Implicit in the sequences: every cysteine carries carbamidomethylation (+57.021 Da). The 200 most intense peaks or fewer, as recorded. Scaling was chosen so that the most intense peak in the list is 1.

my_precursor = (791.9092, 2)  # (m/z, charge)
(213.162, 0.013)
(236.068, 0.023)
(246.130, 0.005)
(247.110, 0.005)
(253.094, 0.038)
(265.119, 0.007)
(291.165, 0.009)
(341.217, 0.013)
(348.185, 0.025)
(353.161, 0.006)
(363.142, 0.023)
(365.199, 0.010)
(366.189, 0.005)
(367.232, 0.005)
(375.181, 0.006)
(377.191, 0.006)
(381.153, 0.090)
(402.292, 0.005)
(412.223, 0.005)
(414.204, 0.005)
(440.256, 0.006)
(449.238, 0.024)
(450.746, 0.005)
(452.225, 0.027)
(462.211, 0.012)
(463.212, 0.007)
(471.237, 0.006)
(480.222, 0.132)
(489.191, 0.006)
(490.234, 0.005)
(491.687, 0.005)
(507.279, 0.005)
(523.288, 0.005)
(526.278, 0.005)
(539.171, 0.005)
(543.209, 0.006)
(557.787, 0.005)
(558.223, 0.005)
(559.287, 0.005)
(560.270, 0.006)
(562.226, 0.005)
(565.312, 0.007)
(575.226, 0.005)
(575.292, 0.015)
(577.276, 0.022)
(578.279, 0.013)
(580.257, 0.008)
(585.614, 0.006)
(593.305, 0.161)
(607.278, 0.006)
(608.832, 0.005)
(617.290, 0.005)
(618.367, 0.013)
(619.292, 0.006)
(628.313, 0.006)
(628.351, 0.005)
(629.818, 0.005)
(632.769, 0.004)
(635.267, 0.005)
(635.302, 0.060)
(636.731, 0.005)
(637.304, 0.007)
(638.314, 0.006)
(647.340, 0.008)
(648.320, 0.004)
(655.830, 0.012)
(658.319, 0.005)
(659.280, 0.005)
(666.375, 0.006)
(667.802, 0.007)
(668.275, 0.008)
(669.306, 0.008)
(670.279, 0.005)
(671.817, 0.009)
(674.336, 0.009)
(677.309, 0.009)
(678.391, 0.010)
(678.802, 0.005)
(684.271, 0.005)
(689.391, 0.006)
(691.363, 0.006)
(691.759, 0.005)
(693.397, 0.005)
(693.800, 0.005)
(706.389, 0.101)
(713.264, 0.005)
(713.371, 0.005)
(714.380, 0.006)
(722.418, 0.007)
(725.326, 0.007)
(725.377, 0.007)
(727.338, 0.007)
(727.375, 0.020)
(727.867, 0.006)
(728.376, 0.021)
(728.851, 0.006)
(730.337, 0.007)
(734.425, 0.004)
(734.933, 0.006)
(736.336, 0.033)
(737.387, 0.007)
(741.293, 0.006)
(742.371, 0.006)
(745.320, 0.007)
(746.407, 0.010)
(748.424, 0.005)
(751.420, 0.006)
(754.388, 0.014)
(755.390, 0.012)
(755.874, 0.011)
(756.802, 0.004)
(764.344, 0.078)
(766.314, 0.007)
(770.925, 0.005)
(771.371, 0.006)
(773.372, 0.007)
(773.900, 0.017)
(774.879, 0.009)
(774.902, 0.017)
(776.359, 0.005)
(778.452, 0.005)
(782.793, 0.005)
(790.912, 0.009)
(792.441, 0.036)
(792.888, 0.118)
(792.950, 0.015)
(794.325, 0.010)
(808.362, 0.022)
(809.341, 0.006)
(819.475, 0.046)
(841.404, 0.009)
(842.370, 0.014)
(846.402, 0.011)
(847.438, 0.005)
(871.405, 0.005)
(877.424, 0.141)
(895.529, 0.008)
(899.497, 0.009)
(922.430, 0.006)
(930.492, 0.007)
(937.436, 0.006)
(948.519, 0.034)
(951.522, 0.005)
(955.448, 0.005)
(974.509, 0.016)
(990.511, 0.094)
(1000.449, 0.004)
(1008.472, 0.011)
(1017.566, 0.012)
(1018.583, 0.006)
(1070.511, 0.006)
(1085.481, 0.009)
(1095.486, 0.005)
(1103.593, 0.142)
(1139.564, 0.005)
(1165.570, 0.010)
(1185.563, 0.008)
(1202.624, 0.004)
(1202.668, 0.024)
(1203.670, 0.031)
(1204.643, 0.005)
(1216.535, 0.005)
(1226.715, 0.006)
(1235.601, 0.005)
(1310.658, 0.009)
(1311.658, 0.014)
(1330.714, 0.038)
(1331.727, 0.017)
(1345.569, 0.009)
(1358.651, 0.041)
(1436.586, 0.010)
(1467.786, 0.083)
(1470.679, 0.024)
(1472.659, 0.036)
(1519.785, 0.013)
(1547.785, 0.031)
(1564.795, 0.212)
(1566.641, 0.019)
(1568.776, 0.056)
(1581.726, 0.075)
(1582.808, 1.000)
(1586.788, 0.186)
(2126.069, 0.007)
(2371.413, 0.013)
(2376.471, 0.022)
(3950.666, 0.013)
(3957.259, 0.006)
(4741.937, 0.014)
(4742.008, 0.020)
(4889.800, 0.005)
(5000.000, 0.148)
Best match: DHQVLIIEGETGSGK (0.99)
Modified residues: none
Monoisotopic mass: 1581.7999 Da
Precursor mass error: +2.5 ppm
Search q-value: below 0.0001
Fragment assignments:
253.094 → b2
291.165 → y3
341.217 → int QVL
348.185 → y4
353.161 → a3
363.142 → b3-H2O
381.153 → b3
449.238 → y5
452.225 → a4
462.211 → b4-H2O
463.212 → b4-H2O isotope
480.222 → b4
559.287 → b10-NH3^2
560.270 → y6-H2O
565.312 → a5
575.292 → b5-H2O
593.305 → b5
617.290 → y7-H2O
635.302 → y7
678.391 → a6
706.389 → b6
764.344 → y8
819.475 → b7
877.424 → y9
948.519 → b8
990.511 → y10
1103.593 → y11
1202.668 → y12
1203.670 → y12 isotope
1330.714 → y13
1331.727 → y13 isotope
1467.786 → y14
1582.808 → parent

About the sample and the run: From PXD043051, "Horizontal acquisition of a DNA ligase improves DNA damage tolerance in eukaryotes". Biological source: Adineta vaga. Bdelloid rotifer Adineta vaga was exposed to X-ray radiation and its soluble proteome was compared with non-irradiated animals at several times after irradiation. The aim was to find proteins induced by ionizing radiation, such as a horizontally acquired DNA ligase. The sample: material: whole animal soluble protein extract. Proteins were digested with trypsin. These spectra were measured on timsTOF Pro.